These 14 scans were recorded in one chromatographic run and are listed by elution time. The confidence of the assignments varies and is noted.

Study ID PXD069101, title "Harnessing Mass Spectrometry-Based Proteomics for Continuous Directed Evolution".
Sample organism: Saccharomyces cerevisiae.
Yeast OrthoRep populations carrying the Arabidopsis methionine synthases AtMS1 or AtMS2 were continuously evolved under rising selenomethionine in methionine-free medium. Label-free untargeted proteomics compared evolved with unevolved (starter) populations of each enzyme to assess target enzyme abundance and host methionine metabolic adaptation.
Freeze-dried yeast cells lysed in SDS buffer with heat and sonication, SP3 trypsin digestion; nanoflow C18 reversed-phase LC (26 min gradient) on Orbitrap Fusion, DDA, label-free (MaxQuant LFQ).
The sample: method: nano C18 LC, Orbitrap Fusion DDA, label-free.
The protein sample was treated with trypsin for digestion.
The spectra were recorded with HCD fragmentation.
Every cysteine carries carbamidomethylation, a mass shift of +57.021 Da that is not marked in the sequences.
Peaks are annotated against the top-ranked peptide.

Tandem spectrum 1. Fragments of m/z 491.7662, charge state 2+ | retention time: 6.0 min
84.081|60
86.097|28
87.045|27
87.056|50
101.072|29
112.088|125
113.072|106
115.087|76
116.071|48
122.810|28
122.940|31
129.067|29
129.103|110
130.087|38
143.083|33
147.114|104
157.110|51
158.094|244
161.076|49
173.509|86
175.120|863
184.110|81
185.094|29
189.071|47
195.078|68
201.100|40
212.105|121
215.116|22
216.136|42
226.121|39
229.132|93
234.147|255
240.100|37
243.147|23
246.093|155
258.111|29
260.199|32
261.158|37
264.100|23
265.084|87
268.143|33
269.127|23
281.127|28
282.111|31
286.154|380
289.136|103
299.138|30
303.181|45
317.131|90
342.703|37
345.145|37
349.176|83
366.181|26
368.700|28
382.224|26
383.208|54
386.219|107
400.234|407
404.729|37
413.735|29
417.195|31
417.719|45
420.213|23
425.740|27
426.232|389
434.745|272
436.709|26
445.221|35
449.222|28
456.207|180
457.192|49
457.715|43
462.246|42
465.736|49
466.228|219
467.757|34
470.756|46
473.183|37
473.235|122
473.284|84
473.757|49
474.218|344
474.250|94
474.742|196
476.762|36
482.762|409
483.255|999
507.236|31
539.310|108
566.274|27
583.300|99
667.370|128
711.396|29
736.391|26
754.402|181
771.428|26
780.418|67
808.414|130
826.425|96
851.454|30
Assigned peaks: 175.120 = y1+ +R | 303.181 = y2+ +Q | 400.234 = y3+ +P | 342.703 = y5++ +QR | 771.428 = y6+ +S | 386.219 = y6++ | 434.745 = y7++ +P | 212.105 = b2+ +NP | 299.138 = b3+ +S | 583.300 = b5+ +QR | 808.414 = b7+ +PQ | 157.110 = y1-H2O+ | 158.094 = y1-NH3+ | 286.154 = y2-NH3+ | 382.224 = y3-H2O+ | 383.208 = y3-NH3+ | 539.310 = y4-NH3+ | 667.370 = y5-NH3+ | 754.402 = y6-NH3+ | 851.454 = y7-NH3+ | 425.740 = y7-H2O++ | 426.232 = y7-NH3++ | 195.078 = b2-NH3+ | 281.127 = b3-H2O+ | 282.111 = b3-NH3+ | 566.274 = b5-NH3+ | 87.056 = a1+ | 184.110 = a2+ | 780.418 = a7+ | 482.762 = precursor-H2O++ | 483.255 = precursor-NH3++ | 185.094 = PS internal | 226.121 = PQ internal | 101.072 = imm(Q) | 112.088 = imm(R-NH3)
Putative IDs:
#1 NPSQRPQR 0.99
Calculated monoisotopic mass: 981.5104 Da; Cleavages seen: 6 of 7

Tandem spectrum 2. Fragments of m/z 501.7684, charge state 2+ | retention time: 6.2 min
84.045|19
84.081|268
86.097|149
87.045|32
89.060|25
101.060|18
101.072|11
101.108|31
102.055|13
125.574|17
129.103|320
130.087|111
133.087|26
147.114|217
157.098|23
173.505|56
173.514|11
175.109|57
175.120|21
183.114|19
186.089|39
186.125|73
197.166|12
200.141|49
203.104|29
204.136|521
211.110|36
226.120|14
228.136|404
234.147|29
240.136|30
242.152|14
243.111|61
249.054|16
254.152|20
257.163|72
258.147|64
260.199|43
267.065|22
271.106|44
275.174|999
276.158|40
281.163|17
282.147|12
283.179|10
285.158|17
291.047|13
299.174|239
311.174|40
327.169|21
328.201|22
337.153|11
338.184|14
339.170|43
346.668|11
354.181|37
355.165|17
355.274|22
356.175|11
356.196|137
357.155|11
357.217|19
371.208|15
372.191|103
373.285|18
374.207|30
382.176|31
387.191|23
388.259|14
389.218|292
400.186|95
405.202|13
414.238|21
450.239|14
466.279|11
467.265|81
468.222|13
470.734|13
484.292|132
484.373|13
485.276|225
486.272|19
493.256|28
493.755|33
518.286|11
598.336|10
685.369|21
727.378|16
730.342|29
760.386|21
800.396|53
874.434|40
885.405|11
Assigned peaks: 147.114 = y1+ +K | 276.158 = y2+ +E | 405.202 = y3+ +E | 518.286 = y4+ +I | 760.386 = y6+ +NQ | 874.434 = y7+ +N | 598.336 = b5+ | 727.378 = b6+ +E | 129.103 = y1-H2O+ | 130.087 = y1-NH3+ | 258.147 = y2-H2O+ | 387.191 = y3-H2O+ | 226.120 = b2-NH3+ | 468.222 = b4-NH3+ | 101.108 = a1+ | 493.256 = precursor-NH3++ | 84.045 = imm(E-H2O) | 84.081 = imm(K-NH3) | 86.097 = imm(L/I) | 101.072 = imm(Q) | 102.055 = imm(E) | 493.755 = precursor-NH3++ isotope
Putative IDs:
#1 KNNQIEEK 0.85
Calculated monoisotopic mass: 1001.5142 Da; Cleavages seen: 6 of 7

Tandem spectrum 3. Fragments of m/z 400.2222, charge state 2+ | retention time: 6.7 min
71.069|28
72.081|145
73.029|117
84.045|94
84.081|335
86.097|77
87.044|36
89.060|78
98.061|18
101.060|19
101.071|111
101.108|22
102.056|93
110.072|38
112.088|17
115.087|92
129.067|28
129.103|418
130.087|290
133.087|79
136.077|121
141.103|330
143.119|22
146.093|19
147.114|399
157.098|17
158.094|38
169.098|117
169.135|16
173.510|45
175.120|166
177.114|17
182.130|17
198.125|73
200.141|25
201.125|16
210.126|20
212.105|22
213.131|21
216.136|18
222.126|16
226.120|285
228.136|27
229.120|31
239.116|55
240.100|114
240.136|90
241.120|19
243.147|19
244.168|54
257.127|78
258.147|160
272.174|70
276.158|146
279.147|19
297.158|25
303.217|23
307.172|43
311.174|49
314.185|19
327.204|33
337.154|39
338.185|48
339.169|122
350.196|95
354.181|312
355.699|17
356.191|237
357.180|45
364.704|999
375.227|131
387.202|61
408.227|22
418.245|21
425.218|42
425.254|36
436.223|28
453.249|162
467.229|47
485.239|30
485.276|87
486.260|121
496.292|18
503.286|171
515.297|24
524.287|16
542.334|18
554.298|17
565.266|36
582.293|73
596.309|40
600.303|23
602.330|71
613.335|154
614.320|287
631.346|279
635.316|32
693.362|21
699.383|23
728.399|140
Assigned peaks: 147.114 = y1+ +K | 276.158 = y2+ +E | 375.227 = y3+ +V | 503.286 = y4+ +Q | 631.346 = y5+ +Q | 728.399 = y6+ +P | 364.704 = y6++ | 169.098 = b2+ +AP | 297.158 = b3+ +Q | 425.218 = b4+ +Q | 524.287 = b5+ +V | 129.103 = y1-H2O+ | 130.087 = y1-NH3+ | 258.147 = y2-H2O+ | 485.276 = y4-H2O+ | 486.260 = y4-NH3+ | 613.335 = y5-H2O+ | 614.320 = y5-NH3+ | 307.172 = y5-H2O++ | 355.699 = y6-H2O++ | 356.191 = y6-NH3++ | 279.147 = b3-H2O+ | 635.316 = b6-H2O+ | 141.103 = a2+ | 496.292 = a5+ | 198.125 = PQ-CO internal | 200.141 = QV-CO internal | 201.125 = VE-CO internal | 226.120 = PQ internal | 228.136 = QV internal | 229.120 = VE internal | 257.127 = QQ internal | 339.169 = QVE-H2O internal | 354.181 = PQQ internal | 357.180 = QVE internal | 453.249 = PQQV internal | 485.239 = QQVE internal | 582.293 = PQQVE internal | 72.081 = imm(V) | 84.045 = imm(E-H2O) | 84.081 = imm(K-NH3) | 101.071 = imm(Q) | 101.108 = imm(K) | 102.056 = imm(E)
Putative IDs:
#1 APQQVEK 0.99
Calculated monoisotopic mass: 798.4236 Da; Cleavages seen: 6 of 6

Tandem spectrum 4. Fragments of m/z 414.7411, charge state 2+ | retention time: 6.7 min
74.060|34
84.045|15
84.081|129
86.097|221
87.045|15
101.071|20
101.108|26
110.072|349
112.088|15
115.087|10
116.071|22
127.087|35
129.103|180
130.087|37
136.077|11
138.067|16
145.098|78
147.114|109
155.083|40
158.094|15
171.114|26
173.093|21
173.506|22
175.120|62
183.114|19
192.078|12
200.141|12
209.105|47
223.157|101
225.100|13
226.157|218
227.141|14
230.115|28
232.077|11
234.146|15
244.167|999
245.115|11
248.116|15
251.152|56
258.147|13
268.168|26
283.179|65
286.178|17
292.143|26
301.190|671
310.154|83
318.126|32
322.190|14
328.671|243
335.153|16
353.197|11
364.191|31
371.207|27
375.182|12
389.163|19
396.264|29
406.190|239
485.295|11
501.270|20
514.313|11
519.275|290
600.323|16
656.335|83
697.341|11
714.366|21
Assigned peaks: 147.114 = y1+ +K | 244.167 = y2+ +P | 514.313 = y4+ +NR | 129.103 = y1-H2O+ | 130.087 = y1-NH3+ | 226.157 = y2-H2O+ | 227.141 = y2-NH3+ | 84.081 = imm(K-NH3) | 86.097 = imm(L/I) | 101.108 = imm(K) | 112.088 = imm(R-NH3)
Putative IDs:
#1 NSINRPK 0.80

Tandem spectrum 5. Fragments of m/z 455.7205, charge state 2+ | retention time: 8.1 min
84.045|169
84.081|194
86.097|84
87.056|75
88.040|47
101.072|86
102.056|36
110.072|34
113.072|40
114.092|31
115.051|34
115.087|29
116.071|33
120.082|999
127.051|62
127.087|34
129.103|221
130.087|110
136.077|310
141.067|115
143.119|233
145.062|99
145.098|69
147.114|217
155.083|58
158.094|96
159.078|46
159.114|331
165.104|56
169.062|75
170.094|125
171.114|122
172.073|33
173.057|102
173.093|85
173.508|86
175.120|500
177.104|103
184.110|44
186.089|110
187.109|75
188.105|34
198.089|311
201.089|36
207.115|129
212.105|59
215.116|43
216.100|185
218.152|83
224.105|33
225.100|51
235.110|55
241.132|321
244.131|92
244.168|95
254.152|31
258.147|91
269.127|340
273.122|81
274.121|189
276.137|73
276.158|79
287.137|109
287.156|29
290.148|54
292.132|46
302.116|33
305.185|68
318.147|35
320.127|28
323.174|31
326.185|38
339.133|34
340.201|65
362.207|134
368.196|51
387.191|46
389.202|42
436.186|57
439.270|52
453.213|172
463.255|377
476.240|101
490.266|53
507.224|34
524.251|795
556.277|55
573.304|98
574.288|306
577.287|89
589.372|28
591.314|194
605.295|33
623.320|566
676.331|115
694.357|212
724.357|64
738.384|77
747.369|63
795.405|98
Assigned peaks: 175.120 = y1+ +R | 490.266 = y4+ +SVE | 605.295 = y5+ +D | 676.331 = y6+ +A | 747.369 = y7+ +A | 235.110 = b2+ +YA | 158.094 = y1-NH3+ | 287.137 = y2-NH3+ | 207.115 = a2+ | 84.045 = imm(E-H2O) | 88.040 = imm(D) | 102.056 = imm(E) | 136.077 = imm(Y)
Putative IDs:
#1 YAADSVER 0.90
Calculated monoisotopic mass: 909.4192 Da; Cleavages seen: 5 of 7

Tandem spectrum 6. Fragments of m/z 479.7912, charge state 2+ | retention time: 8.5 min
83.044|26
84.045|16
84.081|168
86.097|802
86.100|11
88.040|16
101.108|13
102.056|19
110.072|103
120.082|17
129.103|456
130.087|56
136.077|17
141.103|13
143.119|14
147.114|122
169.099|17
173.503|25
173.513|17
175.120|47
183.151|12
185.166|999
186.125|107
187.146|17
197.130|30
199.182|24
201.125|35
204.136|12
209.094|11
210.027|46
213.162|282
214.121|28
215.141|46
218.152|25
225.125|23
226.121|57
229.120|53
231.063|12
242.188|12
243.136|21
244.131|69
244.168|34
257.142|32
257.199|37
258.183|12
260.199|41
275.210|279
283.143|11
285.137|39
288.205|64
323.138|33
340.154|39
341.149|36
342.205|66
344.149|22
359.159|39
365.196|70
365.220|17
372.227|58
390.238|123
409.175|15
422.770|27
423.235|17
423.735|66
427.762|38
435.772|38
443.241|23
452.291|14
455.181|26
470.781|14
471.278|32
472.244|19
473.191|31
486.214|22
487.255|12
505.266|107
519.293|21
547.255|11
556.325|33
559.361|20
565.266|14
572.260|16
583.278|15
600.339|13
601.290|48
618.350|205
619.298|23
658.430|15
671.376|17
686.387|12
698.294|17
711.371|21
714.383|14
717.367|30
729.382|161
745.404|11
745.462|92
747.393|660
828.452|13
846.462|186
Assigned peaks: 175.120 = y1+ +R | 288.205 = y2+ +I | 519.293 = y5+ +SGS | 365.220 = y7++ +PL | 671.376 = b7+ | 101.108 = a1+ | 470.781 = precursor-H2O++ | 471.278 = precursor-NH3++ | 84.081 = imm(K-NH3) | 86.097 = imm(L/I)
Putative IDs:
#1 KTPLSGSIR 0.55
#2 NVILERSK 0.10
More than one sequence is compatible with the scan.

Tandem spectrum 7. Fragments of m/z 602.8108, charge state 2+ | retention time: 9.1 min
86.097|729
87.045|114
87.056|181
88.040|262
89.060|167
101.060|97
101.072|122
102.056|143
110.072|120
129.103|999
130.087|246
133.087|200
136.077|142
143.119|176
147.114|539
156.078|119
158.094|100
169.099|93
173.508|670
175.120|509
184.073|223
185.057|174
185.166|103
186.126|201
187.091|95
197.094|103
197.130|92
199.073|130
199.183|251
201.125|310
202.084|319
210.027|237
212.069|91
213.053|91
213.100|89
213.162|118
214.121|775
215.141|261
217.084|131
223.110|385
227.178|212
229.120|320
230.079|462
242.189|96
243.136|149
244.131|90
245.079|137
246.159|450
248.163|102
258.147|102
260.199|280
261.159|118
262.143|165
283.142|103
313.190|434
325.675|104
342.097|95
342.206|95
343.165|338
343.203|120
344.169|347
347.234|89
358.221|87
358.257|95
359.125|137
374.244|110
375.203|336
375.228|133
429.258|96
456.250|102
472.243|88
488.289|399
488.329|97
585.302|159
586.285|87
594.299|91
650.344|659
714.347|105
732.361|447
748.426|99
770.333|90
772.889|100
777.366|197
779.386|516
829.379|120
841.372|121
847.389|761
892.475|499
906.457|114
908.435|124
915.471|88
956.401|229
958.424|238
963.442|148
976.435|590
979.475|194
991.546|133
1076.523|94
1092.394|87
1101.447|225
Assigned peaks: 147.114 = y1+ +K | 248.163 = y2+ +T | 963.442 = y8+ | 1076.523 = y9+ +L | 242.189 = b2+ +KL | 472.243 = b4+ +DD | 129.103 = y1-H2O+ | 130.087 = y1-NH3+ | 594.299 = precursor-NH3++ | 86.097 = imm(L/I) | 87.056 = imm(N) | 88.040 = imm(D) | 102.056 = imm(E)
Putative IDs:
#1 KLDDLEENTK 0.90
Calculated monoisotopic mass: 1203.5983 Da; Cleavages seen: 5 of 9

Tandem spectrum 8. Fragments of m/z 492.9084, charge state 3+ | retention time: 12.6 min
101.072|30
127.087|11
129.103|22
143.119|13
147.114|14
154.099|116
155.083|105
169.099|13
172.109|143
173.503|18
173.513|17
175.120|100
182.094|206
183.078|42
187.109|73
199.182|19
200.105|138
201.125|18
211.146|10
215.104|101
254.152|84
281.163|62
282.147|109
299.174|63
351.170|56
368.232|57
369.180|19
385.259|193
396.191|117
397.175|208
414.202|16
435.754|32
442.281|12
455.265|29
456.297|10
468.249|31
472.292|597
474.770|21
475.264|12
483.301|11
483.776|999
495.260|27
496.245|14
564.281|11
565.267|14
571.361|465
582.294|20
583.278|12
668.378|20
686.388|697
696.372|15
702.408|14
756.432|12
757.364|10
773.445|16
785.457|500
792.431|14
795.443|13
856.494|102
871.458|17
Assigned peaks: none
Putative IDs: none found

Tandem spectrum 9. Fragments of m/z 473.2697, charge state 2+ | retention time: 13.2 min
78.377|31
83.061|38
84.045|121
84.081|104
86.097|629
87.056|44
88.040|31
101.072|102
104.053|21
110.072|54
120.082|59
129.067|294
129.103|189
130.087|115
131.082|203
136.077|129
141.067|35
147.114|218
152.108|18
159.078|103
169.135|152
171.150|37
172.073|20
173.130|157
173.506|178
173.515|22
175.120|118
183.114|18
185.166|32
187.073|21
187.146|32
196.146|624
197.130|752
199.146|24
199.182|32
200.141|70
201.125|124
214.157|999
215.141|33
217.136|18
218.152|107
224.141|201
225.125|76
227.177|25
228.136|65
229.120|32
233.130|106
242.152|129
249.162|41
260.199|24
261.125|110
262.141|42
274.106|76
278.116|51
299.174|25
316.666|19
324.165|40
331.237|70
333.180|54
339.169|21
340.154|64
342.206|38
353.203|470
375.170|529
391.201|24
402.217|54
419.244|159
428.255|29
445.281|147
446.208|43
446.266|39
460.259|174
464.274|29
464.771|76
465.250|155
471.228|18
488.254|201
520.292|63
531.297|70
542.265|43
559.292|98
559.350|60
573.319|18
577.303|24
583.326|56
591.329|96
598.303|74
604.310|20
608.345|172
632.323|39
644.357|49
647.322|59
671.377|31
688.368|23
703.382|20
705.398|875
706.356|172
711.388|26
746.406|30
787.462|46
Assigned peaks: 147.114 = y1+ +K | 262.141 = y2+ +D | 333.180 = y3+ +A | 446.266 = y4+ +L | 559.350 = y5+ +I | 787.462 = y7+ +DI | 159.078 = b2+ +SA | 274.106 = b3+ +D | 129.103 = y1-H2O+ | 130.087 = y1-NH3+ | 428.255 = y4-H2O+ | 141.067 = b2-H2O+ | 131.082 = a2+ | 84.081 = imm(K-NH3) | 86.097 = imm(L/I) | 88.040 = imm(D)
Putative IDs:
#1 SADIILADK 0.90
Calculated monoisotopic mass: 944.5179 Da; Cleavages seen: 7 of 8
Looks chimeric with: QIPYNIAK (2+, m/z 473.78): 218.152 = y2+ | 242.152 = b2+ | 331.237 = y3+ | 445.281 = y4+ | 608.345 = y5+ | 705.398 = y6+

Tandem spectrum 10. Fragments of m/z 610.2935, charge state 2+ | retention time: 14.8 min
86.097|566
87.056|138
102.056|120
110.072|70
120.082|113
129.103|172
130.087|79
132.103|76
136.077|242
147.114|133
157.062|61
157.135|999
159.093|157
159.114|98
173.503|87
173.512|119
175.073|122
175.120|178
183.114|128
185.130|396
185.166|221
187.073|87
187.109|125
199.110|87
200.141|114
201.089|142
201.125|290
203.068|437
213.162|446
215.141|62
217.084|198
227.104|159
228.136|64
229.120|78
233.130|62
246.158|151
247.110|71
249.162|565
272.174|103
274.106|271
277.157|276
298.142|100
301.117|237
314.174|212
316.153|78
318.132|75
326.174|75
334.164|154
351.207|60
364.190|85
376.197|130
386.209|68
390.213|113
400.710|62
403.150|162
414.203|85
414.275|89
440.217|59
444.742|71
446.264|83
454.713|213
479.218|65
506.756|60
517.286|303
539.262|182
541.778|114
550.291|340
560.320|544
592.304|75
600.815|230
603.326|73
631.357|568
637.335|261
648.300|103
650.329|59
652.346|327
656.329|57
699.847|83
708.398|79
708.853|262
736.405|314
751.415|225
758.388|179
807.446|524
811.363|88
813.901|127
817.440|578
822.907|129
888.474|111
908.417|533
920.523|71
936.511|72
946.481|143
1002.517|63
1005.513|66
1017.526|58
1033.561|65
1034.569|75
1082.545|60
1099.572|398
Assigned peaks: 175.120 = y1+ +R | 390.213 = y3+ +NT | 560.320 = y5+ +GI | 631.357 = y6+ +A | 817.440 = y7+ +W | 946.481 = y8+ +E | 1017.526 = y9+ +A | 203.068 = b2+ +SD | 274.106 = b3+ +A | 403.150 = b4+ +E | 400.710 = y7-NH3++ | 175.073 = a2+ | 386.209 = GINT internal | 86.097 = imm(L/I) | 87.056 = imm(N) | 102.056 = imm(E) | 159.093 = imm(W)
Putative IDs:
#1 SDAEWAGINTR 0.99
Calculated monoisotopic mass: 1218.5629 Da; Cleavages seen: 7 of 10

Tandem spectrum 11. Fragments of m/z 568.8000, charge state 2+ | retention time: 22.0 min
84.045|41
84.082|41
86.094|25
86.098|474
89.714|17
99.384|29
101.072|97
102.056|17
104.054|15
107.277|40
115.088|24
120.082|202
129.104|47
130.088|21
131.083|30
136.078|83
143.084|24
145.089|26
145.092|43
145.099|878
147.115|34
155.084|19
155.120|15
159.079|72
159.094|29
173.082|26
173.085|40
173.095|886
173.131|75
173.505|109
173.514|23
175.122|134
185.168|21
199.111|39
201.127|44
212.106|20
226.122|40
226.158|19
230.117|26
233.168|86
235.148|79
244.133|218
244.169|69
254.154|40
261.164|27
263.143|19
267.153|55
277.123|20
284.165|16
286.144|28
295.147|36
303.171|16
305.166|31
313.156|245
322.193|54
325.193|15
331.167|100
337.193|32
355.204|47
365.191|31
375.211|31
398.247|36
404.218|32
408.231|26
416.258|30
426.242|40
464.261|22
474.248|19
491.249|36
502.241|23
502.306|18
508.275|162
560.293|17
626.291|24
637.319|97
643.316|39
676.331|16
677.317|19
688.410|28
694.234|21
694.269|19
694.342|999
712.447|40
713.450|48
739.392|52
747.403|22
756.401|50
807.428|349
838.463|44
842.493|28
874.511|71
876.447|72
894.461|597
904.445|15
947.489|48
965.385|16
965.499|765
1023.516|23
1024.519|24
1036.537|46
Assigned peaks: 147.115 = y1+ +K | 244.169 = y2+ +P | 375.211 = y3+ +M | 747.403 = y6+ +MQL | 876.447 = y7+ +E | 1023.516 = y8+ +F | 261.164 = b2+ +IF | 129.104 = y1-H2O+ | 130.088 = y1-NH3+ | 226.158 = y2-H2O+ | 233.168 = a2+ | 560.293 = precursor-NH3++ | 84.045 = imm(E-H2O) | 84.082 = imm(K-NH3) | 86.098 = imm(L/I) | 101.072 = imm(Q) | 102.056 = imm(E) | 104.054 = imm(M) | 120.082 = imm(F) | 1024.519 = y8+ isotope
Putative IDs:
#1 IFEMQLMPK 0.90
Calculated monoisotopic mass: 1135.5770 Da; Cleavages seen: 6 of 8

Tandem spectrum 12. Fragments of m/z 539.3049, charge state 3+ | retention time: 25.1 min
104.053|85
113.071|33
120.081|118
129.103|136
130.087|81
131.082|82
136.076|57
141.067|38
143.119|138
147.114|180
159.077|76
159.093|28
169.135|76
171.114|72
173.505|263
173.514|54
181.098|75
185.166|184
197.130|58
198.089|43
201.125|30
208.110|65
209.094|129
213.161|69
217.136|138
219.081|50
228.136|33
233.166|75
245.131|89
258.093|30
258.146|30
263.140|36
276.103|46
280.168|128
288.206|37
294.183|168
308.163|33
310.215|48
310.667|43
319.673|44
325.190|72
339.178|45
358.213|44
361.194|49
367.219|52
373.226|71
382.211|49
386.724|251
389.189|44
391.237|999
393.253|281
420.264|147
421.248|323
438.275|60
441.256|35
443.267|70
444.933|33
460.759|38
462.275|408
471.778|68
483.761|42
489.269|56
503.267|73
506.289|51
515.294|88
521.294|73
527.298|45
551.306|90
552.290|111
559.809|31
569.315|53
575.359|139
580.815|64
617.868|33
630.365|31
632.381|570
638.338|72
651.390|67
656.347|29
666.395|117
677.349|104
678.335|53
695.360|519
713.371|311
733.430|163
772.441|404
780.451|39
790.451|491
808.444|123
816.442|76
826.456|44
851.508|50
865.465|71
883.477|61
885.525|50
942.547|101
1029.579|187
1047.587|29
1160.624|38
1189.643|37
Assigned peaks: 147.114 = y1+ +K | 294.183 = y2+ +F | 391.237 = y3+ +P | 462.275 = y4+ +A | 575.359 = y5+ +L | 632.381 = y6+ +G | 733.430 = y7+ +T | 367.219 = y7++ | 790.451 = y8+ +G | 1047.587 = y11+ +SGL | 325.190 = b3+ +QPV | 438.275 = b4+ +I | 569.315 = b5+ +M | 656.347 = b6+ +S | 713.371 = b7+ +G | 826.456 = b8+ +L | 883.477 = b9+ +G | 129.103 = y1-H2O+ | 130.087 = y1-NH3+ | 373.226 = y3-H2O+ | 358.213 = y7-H2O++ | 772.441 = y8-H2O+ | 386.724 = y8-H2O++ | 885.525 = y9-H2O+ | 443.267 = y9-H2O++ | 942.547 = y10-H2O+ | 471.778 = y10-H2O++ | 1029.579 = y11-H2O+ | 515.294 = y11-H2O++ | 1160.624 = y12-H2O+ | 580.815 = y12-H2O++ | 208.110 = b2-H2O+ | 209.094 = b2-NH3+ | 308.163 = b3-NH3+ | 420.264 = b4-H2O+ | 421.248 = b4-NH3+ | 551.306 = b5-H2O+ | 552.290 = b5-NH3+ | 638.338 = b6-H2O+ | 695.360 = b7-H2O+ | 808.444 = b8-H2O+ | 865.465 = b9-H2O+ | 131.082 = GT-CO internal | 141.067 = GT-H2O internal | 143.119 = GL-CO internal | 159.077 = GT internal | 169.135 = PV-CO internal | 171.114 = GL internal | 185.166 = VI-CO internal | 197.130 = PV internal | 213.161 = VI internal | 217.136 = PF-CO internal | 219.081 = MS internal | 228.136 = GLG internal | 245.131 = PF internal | 258.093 = MSG-H2O internal | 258.146 = SGL internal | 276.103 = MSG internal | 310.215 = PVI internal | 389.189 = IMSG internal | 441.256 = PVIM internal | 104.053 = imm(M) | 120.081 = imm(F)
Putative IDs:
#1 QPVIMSGLGTGLAPFK 0.99
Calculated monoisotopic mass: 1614.8803 Da; Cleavages seen: 13 of 15

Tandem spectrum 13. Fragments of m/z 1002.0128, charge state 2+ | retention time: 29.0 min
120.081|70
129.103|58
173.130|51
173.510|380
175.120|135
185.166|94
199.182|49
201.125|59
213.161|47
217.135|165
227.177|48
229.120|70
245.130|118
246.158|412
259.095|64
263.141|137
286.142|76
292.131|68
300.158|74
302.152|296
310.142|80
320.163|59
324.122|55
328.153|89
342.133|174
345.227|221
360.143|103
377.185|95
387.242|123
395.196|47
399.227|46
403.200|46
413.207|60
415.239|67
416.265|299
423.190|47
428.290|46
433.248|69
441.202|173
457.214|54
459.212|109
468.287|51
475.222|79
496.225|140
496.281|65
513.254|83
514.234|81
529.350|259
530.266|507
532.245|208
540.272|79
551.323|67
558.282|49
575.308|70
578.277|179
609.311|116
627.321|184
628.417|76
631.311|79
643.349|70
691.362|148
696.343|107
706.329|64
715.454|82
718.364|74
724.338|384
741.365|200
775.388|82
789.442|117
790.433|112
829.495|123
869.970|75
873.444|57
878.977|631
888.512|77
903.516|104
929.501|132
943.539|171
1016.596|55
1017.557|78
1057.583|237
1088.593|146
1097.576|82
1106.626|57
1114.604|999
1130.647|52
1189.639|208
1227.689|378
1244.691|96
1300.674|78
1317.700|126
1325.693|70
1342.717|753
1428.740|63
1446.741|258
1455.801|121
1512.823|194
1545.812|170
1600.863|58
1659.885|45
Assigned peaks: 175.120 = y1+ +R | 578.277 = y5+ | 691.362 = y6+ +I | 790.433 = y7+ +V | 903.516 = y8+ +L | 1016.596 = y9+ +I | 1130.647 = y10+ +N | 1244.691 = y11+ +N | 1600.863 = y14+ +DQL | 878.977 = y16++ +GV | 869.970 = y16-H2O++
Putative IDs:
#1 MDGVDQLNNILVIGMTNR 0.90
Calculated monoisotopic mass: 2001.9976 Da; Cleavages seen: 10 of 17

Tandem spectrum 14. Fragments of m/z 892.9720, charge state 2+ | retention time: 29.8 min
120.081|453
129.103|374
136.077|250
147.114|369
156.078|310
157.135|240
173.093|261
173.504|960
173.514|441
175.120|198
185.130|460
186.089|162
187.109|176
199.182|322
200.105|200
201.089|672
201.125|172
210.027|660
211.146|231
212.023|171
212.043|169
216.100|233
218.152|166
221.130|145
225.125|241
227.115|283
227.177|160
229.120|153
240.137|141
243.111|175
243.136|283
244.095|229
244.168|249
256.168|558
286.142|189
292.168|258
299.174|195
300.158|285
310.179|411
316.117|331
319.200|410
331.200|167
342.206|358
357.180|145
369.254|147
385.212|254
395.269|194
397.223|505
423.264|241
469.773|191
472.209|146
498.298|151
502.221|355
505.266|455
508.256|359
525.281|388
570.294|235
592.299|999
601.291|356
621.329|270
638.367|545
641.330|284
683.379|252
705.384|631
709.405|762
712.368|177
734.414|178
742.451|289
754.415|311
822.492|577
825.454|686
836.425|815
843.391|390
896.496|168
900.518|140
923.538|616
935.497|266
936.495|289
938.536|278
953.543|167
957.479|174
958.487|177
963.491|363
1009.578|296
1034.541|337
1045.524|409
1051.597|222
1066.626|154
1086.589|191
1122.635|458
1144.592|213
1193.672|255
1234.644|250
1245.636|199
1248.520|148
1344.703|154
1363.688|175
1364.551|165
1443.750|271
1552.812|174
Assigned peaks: 175.120 = y1+ +R | 958.487 = y7+ | 1045.524 = y8+ +S | 1144.592 = y9+ +V | 1245.636 = y10+ +T | 1443.750 = y12+ +PT | 836.425 = y14++ +LD | 227.177 = b2+ +LL | 342.206 = b3+ +D | 199.182 = a2+ | 120.081 = imm(F) | 136.077 = imm(Y)
Putative IDs:
#1 LLDPTTVSYIFCISR 0.90
Calculated monoisotopic mass: 1783.9179 Da; Cleavages seen: 8 of 14